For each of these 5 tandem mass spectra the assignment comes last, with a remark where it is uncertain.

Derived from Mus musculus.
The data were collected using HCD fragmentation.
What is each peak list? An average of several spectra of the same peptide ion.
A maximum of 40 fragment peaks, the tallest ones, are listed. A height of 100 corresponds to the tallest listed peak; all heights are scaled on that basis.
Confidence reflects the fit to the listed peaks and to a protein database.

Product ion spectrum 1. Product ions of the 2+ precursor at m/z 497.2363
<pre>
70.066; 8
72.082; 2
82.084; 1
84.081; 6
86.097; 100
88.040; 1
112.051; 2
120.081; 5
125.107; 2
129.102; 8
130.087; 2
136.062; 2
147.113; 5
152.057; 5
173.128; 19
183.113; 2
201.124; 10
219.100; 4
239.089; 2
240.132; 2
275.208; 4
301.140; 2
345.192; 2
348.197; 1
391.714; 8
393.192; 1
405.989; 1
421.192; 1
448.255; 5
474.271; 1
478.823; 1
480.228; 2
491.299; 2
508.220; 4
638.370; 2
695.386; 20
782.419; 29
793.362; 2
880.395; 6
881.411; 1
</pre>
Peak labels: 70.066 imm(P), 84.081 imm(K-NH3), 86.097 imm(L/I), 129.102 y1-H2O, 130.087 y1-NH3, 147.113 y1, 173.128 a2, 183.113 b2-H2O, 201.124 b2, 348.197 y7-H3PO4++, 391.714 y8-H3PO4++, 448.255 prec-H3PO4++, 695.386 y7-H3PO4, 782.419 y8-H3PO4, 793.362 y7, 880.395 y8, 881.411 y8 13C
Best match: LSPT[+79.9663]PPSSK, 75%; LSPTPPSS[+79.9663]K, 5%; LSPTPPS[+79.9663]SK, 5%
The peaks do not settle the modification site.
Protein match: Nascent polypeptide-associated complex subunit alpha, muscle-specific form (Naca, P70670); Residues: 745-753

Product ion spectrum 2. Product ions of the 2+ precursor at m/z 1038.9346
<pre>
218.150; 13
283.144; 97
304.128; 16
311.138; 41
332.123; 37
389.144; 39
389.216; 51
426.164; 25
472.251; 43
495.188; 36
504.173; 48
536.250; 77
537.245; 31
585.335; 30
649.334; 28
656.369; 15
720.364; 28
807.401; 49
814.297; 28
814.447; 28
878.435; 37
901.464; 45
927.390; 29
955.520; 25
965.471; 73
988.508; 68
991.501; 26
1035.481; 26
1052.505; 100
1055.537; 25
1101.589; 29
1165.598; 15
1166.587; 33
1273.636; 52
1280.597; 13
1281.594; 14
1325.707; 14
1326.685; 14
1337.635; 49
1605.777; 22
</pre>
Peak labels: 218.150 y2, 283.144 a2, 311.138 b2, 389.216 y4, 426.164 b3, 472.251 y5-CH4SO, 495.188 b4-H3PO4, 536.250 y5, 537.245 y5 13C, 585.335 y6-CH4SO, 649.334 y6, 656.369 y7-CH4SO, 720.364 y7, 807.401 y8, 814.297 b7-H3PO4, 814.447 y9-CH4SO, 878.435 y9, 901.464 y10-CH4SO, 927.390 b8-H3PO4, 965.471 y10, 988.508 y11-CH4SO, 1035.481 y11-NH3, 1052.505 y11, 1101.589 y12-CH4SO, 1165.598 y12, 1273.636 y14-CH4SO, 1280.597 y13, 1281.594 y13 13C, 1337.635 y14
Best match: YFDS[+79.9663]FGDLSSASAIM[+15.9949]GNAK, 99%
Modified residues: phosphorylation on S4 and oxidation on M15; Protein match: Hemoglobin subunit beta-1 (Hbb-b1, P02088); Residues: 42-60

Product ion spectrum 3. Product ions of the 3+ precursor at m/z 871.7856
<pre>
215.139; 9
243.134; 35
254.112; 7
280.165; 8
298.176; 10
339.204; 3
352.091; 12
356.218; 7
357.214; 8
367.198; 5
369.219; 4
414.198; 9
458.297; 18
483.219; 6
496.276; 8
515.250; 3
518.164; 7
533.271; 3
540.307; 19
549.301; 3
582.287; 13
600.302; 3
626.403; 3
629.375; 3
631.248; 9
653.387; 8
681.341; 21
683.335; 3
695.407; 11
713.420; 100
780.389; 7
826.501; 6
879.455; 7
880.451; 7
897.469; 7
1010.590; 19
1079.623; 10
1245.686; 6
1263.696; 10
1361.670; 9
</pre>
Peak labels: 215.139 a2, 243.134 b2, 280.165 int. PVT-H2O, 298.176 int. PVT, 352.091 int. PSS[+79.9663], 356.218 b3, 357.214 y7++, 369.219 int. IPGT, 414.198 int. PTSQ, 458.297 y4, 496.276 int. PVTPT, 540.307 y11-H3PO4++, 600.302 int. PTSQSV, 653.387 b6, 681.341 y13++, 695.407 y7-H2O, 713.420 y7, 826.501 y8, 1010.590 y10, 1263.696 y13-H3PO4, 1361.670 y13
Best match: IEIPVTPTSQSVPSS[+79.9663]PSIPGTPTLK, 85%
Modified residues: phosphorylation on S15; Protein match: mRNA (2'-O-methyladenosine-N(6)-)-methyltransferase (Pcif1, P59114); Residues: 130-154

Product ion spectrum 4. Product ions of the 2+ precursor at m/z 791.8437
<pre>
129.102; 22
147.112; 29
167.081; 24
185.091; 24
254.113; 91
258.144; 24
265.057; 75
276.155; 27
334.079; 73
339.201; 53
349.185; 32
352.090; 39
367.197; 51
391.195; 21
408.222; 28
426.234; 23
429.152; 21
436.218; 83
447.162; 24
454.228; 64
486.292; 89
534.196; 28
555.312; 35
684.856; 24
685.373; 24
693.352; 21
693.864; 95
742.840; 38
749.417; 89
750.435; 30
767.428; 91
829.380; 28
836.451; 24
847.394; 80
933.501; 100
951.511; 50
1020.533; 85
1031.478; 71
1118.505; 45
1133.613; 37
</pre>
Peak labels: 129.102 y1-H2O, 147.112 y1, 167.081 b2-H3PO4, 185.091 int. PS, 254.113 b3-H3PO4, 258.144 y2-H2O, 265.057 b2, 276.155 y2, 334.079 b3-H2O, 352.090 b3, 367.197 b4-H3PO4, 447.162 b4-H2O, 454.228 b5-H3PO4, 486.292 y4, 534.196 b5-H2O, 555.312 y5-H3PO4, 749.417 y7-H3PO4, 829.380 y7-H2O, 836.451 y8-H3PO4, 847.394 y7, 933.501 y9-H3PO4, 1020.533 y10-H3PO4, 1031.478 y9, 1118.505 y10, 1133.613 y11-H3PO4
Best match: S[+79.9663]PSLSPSPPS[+79.9663]PIEK, 90%
Modified residues: phosphorylation on S1 and phosphorylation on S10; Protein match: Microtubule-associated protein 1B (Map1b, P14873); Residues: 1251-1264

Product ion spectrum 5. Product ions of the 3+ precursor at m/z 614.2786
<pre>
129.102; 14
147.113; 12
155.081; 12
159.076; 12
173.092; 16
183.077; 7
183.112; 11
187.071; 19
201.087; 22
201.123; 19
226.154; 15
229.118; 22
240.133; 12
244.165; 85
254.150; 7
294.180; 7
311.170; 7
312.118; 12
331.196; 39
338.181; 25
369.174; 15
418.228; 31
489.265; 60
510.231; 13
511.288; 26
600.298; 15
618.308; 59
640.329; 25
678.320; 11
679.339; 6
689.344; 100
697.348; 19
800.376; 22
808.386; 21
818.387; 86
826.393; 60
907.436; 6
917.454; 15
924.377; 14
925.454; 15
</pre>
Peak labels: 129.102 y1-H2O, 147.113 y1, 159.076 b2, 173.092 int. EA-CO, 183.077 int. EA-H2O, 183.112 int. SL-H2O, 187.071 int. EG, 201.087 int. EA, 201.123 int. SL, 226.154 y2-H2O, 229.118 int. EV, 244.165 y2, 254.150 b3-H2O, 311.170 b4-H2O, 331.196 y3, 418.228 y4, 489.265 y5, 511.288 b6-H3PO4, 600.298 y6-H2O, 618.308 y6, 640.329 b7-H3PO4, 689.344 y7, 697.348 b8-H3PO4, 800.376 y8-H2O, 818.387 y8, 826.393 b9-H3PO4, 917.454 y9, 924.377 b9, 925.454 b10-H3PO4
Best match: ASLGS[+79.9663]LEGEVEAEASSPK, 70%; AS[+79.9663]LGSLEGEVEAEASSPK, 30%
The peaks do not settle the modification site.